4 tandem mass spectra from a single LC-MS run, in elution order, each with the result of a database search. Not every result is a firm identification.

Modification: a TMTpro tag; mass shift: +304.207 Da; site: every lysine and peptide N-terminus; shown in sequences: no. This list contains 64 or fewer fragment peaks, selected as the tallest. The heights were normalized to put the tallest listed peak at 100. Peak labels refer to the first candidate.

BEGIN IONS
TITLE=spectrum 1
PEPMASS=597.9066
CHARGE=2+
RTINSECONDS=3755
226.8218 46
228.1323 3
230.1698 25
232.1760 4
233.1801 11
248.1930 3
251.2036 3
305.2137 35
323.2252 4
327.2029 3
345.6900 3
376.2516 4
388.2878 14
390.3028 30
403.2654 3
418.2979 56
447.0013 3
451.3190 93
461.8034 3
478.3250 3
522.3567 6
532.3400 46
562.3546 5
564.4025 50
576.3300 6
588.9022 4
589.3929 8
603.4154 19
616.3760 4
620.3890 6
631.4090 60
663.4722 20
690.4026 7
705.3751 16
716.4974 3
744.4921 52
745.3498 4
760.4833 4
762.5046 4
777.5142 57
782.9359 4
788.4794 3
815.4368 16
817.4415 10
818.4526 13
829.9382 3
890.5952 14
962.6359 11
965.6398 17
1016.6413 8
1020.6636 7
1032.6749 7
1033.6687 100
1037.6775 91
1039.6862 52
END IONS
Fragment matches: -
Suggested sequence: unidentified

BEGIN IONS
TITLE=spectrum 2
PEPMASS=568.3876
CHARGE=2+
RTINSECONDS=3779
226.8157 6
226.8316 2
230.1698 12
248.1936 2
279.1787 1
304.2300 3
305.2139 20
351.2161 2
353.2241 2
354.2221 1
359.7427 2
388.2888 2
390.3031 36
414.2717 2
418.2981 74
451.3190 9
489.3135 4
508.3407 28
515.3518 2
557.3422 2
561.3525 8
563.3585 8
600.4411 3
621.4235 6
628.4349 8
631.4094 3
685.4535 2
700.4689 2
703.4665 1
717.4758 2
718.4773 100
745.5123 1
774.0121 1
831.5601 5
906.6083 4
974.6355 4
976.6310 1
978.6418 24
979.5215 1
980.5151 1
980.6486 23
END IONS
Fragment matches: -
Suggested sequence: unknown

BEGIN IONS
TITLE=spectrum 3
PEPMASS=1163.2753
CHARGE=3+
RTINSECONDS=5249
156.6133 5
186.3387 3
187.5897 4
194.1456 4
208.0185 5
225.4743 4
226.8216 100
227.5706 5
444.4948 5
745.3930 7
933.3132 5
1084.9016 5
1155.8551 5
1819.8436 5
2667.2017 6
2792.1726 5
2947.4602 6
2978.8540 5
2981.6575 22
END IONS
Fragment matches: -
Suggested sequence: none found

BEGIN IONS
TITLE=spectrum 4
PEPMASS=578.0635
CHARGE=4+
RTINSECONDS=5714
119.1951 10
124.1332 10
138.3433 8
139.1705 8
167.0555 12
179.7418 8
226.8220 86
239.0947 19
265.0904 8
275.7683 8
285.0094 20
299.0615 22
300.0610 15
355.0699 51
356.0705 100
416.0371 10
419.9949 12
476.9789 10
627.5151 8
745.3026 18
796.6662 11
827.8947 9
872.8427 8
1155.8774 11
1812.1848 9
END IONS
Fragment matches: -
Suggested sequence: none found

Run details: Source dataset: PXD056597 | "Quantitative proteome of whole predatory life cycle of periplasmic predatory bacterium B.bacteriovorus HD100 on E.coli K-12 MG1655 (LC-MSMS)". Species: Bdellovibrio bacteriovorus HD100. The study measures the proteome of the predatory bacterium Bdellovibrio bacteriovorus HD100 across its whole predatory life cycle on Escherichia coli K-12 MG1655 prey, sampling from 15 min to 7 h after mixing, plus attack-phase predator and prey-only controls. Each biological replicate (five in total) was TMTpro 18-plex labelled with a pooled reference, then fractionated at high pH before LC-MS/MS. Sample details: strain: HD100 and K-12 MG1655; material: cell pellet; genotype: wild type; medium: Ca/HEPES buffer. The enzyme used for digestion was trypsin. The spectra were recorded on Orbitrap Fusion Lumos.